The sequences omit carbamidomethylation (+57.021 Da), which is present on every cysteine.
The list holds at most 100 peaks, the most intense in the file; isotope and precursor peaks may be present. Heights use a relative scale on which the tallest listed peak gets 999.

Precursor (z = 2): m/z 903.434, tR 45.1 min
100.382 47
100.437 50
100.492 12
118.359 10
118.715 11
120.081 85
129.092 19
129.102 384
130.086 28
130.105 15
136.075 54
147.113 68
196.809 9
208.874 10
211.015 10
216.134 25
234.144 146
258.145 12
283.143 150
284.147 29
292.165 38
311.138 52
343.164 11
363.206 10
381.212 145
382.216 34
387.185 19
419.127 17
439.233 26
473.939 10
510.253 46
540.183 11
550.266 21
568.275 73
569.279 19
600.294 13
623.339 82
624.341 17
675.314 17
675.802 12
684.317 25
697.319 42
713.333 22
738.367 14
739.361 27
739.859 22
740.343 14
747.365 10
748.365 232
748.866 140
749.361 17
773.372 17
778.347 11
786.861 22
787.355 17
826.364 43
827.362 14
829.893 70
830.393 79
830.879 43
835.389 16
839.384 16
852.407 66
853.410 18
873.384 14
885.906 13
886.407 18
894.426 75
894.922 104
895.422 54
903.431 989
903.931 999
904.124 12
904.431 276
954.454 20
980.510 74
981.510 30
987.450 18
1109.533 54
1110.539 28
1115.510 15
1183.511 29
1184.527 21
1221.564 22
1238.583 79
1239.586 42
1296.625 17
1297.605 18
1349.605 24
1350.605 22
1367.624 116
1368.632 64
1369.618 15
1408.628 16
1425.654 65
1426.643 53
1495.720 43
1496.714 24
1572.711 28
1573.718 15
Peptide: FYKEEEKNDLEFSK [near certain]
Chemical formula: C82H120N18O28 | Theoretical neutral mass: 1804.8519 Da | Source protein: Phosphoglycerate kinase (AXG93_1543s1030, A0A176VXE6) | Protein positions: 220-233 | Organism: Marchantia polymorpha | Precursor neutral mass: 1804.853 Da | Order not shown by the fragments: none
Explained peaks: 120.081 imm(F), 129.102 y1-H2O, 130.086 y1-NH3, 130.105 y1-H2O isotope, 136.075 imm(Y), 147.113 y1, 216.134 y2-H2O, 234.144 y2, 258.145 int KE, 283.143 a2, 284.147 a2 isotope, 292.165 int YK, 311.138 b2, 363.206 y3-H2O, 381.212 y3, 382.216 y3 isotope, 387.185 int KEE, 439.233 b3, 510.253 y4, 550.266 b4-H2O, 568.275 b4, 569.279 b4 isotope, 623.339 y5, 624.341 y5 isotope, 675.314 y11-H2O++, 675.802 y11-NH3++, 684.317 y11++, 697.319 b5, 713.333 b11++, 738.367 y6, 739.361 y12-H2O++, 739.859 y12-H2O++ isotope, 748.365 y12++, 748.866 y12++ isotope, 778.347 b12-NH3++, 786.861 b12++, 826.364 b6, 827.362 b6 isotope, 829.893 y13++, 830.393 y13++ isotope, 835.389 y7-NH3, 852.407 y7, 853.410 y7 isotope, 894.426 p-H2O++, 894.922 p-NH3++, 895.422 p-NH3++ isotope, 903.431 p++, 903.931 p++ isotope, 904.431 p++ 2nd isotope, 954.454 b7, 980.510 y8, 981.510 y8 isotope, 1109.533 y9, 1110.539 y9 isotope, 1183.511 b9, 1221.564 y10-NH3, 1238.583 y10, 1239.586 y10 isotope, 1296.625 b10, 1349.605 y11-H2O, 1350.605 y11-H2O isotope, 1367.624 y11, 1368.632 y11 isotope, 1408.628 b11-NH3, 1425.654 b11, 1495.720 y12, 1496.714 y12 isotope, 1572.711 b12, 1573.718 b12 isotope

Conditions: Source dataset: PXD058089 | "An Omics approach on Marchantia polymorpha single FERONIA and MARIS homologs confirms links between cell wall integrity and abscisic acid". The sample was sourced from Marchantia polymorpha. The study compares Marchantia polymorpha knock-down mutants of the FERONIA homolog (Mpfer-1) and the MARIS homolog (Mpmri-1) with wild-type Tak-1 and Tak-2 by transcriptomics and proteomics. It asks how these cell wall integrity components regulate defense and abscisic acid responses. Recorded for this sample: run type: fraction series; material: thallus with rhizoids; pooled conditions: Tak-1, Tak-2, Mpfer-1, Mpmri-1; extract: strong cation exchange fractionation; fraction: SCX fraction 8. Proteolysis: trypsin. Acquisition: HCD on Q Exactive Plus.